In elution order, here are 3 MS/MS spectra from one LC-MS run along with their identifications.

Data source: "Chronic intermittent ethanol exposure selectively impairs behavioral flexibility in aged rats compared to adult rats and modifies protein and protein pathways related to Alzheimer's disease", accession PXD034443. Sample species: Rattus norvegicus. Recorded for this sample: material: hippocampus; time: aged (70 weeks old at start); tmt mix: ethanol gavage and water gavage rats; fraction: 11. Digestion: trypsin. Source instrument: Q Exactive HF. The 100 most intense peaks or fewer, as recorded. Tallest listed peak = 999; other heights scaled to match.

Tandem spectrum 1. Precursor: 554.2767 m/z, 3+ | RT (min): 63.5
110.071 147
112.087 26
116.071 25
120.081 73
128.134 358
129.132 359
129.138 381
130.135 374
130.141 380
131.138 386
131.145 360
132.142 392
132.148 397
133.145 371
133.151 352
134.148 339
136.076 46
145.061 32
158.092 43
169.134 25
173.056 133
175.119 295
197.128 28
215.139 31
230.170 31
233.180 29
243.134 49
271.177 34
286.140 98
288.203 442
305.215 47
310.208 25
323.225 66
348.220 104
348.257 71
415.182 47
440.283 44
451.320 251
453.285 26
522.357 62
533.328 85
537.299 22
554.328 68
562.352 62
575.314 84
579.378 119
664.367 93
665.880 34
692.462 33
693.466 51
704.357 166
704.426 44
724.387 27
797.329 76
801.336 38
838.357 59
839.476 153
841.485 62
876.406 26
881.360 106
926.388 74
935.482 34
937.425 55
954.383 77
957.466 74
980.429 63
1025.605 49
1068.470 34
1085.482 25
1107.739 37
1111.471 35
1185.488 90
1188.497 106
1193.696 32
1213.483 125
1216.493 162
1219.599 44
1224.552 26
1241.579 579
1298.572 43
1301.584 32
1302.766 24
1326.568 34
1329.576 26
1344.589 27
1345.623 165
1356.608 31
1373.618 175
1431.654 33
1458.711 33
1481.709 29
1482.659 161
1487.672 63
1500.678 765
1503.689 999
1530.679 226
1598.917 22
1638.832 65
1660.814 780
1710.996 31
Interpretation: [TMTpro]-DLMVGDEASELR plus a sodium ion in place of a proton (+21.982 Da), site not determined (probable)
Observed mass: 1659.808 Da
Peaks accounted for:
| m/z | ion |
|---|---|
| 175.119 | y1+ |
| 288.203 | y2+ |
| 575.314 | y5+ |
| 704.357 | y6+ |
| 1241.579 | y11+ |
| 533.328 | b2+ |
| 664.367 | b3+ |
| 957.466 | b6+ |
| 1373.618 | b10+ |
| 158.092 | y1-NH3+ |
| 271.177 | y2-NH3+ |
| 881.360 | y8-NH3+ |
| 980.429 | y9-NH3+ |
| 1111.471 | y10-NH3+ |
| 1224.552 | y11-NH3+ |
| 1345.623 | a10+ |
| 1660.814 | parent+ |
| 112.087 | immonium R-NH3 |
| 305.215 | cleaved tag |
| 128.134 | reporter |
| 129.132 | reporter |
| 129.138 | reporter |
| 130.135 | reporter |
| 130.141 | reporter |
| 131.138 | reporter |
| 131.145 | reporter |
| 132.142 | reporter |
| 132.148 | reporter |
| 133.145 | reporter |
| 133.151 | reporter |
| 134.148 | reporter |

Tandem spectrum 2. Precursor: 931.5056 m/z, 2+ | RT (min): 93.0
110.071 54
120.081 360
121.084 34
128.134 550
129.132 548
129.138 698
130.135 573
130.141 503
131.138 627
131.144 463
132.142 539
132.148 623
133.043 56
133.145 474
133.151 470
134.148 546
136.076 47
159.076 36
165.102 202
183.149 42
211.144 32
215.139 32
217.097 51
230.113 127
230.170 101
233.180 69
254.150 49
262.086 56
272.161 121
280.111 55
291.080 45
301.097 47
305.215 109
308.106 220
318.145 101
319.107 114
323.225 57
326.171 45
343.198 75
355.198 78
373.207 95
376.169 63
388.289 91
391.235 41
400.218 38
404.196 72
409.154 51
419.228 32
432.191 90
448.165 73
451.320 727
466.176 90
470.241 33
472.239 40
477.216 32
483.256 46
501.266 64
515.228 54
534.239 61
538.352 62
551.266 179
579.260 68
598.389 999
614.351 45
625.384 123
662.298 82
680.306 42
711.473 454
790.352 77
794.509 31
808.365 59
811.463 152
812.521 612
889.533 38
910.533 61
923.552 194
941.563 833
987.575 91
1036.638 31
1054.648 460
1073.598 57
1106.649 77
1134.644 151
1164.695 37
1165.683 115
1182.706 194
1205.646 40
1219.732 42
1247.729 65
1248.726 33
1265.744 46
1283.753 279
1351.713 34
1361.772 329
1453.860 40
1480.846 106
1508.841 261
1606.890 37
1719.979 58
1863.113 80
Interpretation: FC[Carbamidomethyl]TGLTQIETLFK[TMTpro] (confident)
Calculated monoisotopic mass: 1860.9980 Da
Observed mass: 1860.997 Da
Peaks accounted for:
| m/z | ion |
|---|---|
| 451.320 | y1+ |
| 598.389 | y2+ |
| 711.473 | y3+ |
| 812.521 | y4+ |
| 941.563 | y5+ |
| 1054.648 | y6+ |
| 1182.706 | y7+ |
| 1283.753 | y8+ |
| 1453.860 | y10+ |
| 308.106 | b2+ |
| 409.154 | b3+ |
| 466.176 | b4+ |
| 579.260 | b5+ |
| 680.306 | b6+ |
| 808.365 | b7+ |
| 794.509 | y4-H2O+ |
| 923.552 | y5-H2O+ |
| 1036.638 | y6-H2O+ |
| 1164.695 | y7-H2O+ |
| 1165.683 | y7-NH3+ |
| 1265.744 | y8-H2O+ |
| 448.165 | b4-H2O+ |
| 662.298 | b6-H2O+ |
| 790.352 | b7-H2O+ |
| 280.111 | a2+ |
| 551.266 | a5+ |
| 159.076 | internal TG |
| 215.139 | internal LT |
| 230.113 | internal TQ |
| 254.150 | internal TGL-H2O |
| 262.086 | internal C[Carbamidomethyl]T |
| 272.161 | internal TGL |
| 301.097 | internal C[Carbamidomethyl]TG-H2O |
| 319.107 | internal C[Carbamidomethyl]TG |
| 343.198 | internal LTQ |
| 373.207 | internal TGLT |
| 400.218 | internal GLTQ |
| 432.191 | internal C[Carbamidomethyl]TGL |
| 472.239 | internal TQIE |
| 120.081 | immonium F |
| 133.043 | immonium C(cam) |
| 305.215 | cleaved tag |
| 128.134 | reporter |
| 129.132 | reporter |
| 129.138 | reporter |
| 130.135 | reporter |
| 130.141 | reporter |
| 131.138 | reporter |
| 131.144 | reporter |
| 132.142 | reporter |
| 132.148 | reporter |
| 133.145 | reporter |
| 133.151 | reporter |
| 134.148 | reporter |
| 121.084 | immonium F M+1 |

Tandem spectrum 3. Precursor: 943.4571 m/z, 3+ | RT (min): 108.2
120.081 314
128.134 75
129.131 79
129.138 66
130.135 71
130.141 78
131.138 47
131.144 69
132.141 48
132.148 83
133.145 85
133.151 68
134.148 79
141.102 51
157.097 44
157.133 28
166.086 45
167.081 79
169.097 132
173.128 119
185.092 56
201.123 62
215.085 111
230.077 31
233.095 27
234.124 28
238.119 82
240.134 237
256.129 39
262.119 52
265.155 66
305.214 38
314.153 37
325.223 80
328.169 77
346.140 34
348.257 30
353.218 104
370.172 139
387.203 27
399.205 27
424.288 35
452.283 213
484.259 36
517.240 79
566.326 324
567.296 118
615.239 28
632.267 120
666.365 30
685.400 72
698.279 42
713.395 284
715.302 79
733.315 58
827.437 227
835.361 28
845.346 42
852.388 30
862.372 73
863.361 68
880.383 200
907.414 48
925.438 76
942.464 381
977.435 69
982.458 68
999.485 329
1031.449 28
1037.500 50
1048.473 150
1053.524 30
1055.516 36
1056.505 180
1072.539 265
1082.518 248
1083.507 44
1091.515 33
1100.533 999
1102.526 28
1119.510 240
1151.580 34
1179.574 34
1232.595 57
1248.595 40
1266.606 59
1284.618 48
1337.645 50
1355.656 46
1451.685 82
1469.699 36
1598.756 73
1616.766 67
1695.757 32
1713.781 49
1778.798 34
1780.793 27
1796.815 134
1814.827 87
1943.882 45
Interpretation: [TMTpro]-FNFNDGTPSANFDTFPAAIMTVF (confident)
Calculated monoisotopic mass: 2827.3488 Da
Observed mass: 2827.349 Da
Peaks accounted for:
| m/z | ion |
|---|---|
| 166.086 | y1+ |
| 265.155 | y2+ |
| 452.283 | b1+ |
| 566.326 | b2+ |
| 713.395 | b3+ |
| 827.437 | b4+ |
| 999.485 | b6+ |
| 1100.533 | b7+ |
| 1284.618 | b9+ |
| 1355.656 | b10+ |
| 1469.699 | b11+ |
| 1616.766 | b12+ |
| 925.438 | b5-NH3+ |
| 982.458 | b6-NH3+ |
| 1082.518 | b7-H2O+ |
| 1083.507 | b7-NH3+ |
| 1179.574 | b8-H2O+ |
| 1266.606 | b9-H2O+ |
| 1337.645 | b10-H2O+ |
| 1451.685 | b11-H2O+ |
| 1598.756 | b12-H2O+ |
| 1713.781 | b13-H2O+ |
| 1814.827 | b14-H2O+ |
| 424.288 | a1+ |
| 685.400 | a3+ |
| 1072.539 | a7+ |
| 141.102 | internal PA-CO |
| 157.097 | internal PS-CO |
| 167.081 | internal PS-H2O |
| 169.097 | internal PA |
| 173.128 | internal TV-CO |
| 185.092 | internal PS |
| 201.123 | internal TV |
| 215.085 | internal MT-H2O |
| 230.077 | internal ND |
| 233.095 | internal MT |
| 234.124 | internal NF-CO |
| 238.119 | internal GTP-H2O |
| 240.134 | internal PAA |
| 256.129 | internal GTP |
| 262.119 | internal NF |
| 353.218 | internal PAAI |
| 370.172 | internal PSAN |
| 387.203 | internal FPAA |
| 484.259 | internal PAAIM |
| 517.240 | internal PSANF |
| 632.267 | internal PSANFD |
| 120.081 | immonium F |
| 305.214 | cleaved tag |
| 128.134 | reporter |
| 129.131 | reporter |
| 129.138 | reporter |
| 130.135 | reporter |
| 130.141 | reporter |
| 131.138 | reporter |
| 131.144 | reporter |
| 132.141 | reporter |
| 132.148 | reporter |
| 133.145 | reporter |
| 133.151 | reporter |
| 134.148 | reporter |